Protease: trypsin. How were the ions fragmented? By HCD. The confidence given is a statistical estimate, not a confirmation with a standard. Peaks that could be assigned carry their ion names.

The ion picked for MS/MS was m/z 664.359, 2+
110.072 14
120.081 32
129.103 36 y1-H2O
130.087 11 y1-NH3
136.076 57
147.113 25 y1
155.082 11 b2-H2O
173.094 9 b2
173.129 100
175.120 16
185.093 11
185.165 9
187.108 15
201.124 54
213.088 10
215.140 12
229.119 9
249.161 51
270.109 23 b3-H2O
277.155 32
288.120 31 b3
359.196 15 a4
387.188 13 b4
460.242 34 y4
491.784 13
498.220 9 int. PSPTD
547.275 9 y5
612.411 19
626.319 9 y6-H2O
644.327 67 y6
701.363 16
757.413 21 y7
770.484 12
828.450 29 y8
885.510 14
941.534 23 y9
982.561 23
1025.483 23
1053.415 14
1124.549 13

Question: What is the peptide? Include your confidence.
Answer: ATDVLALPSPTDK - 99%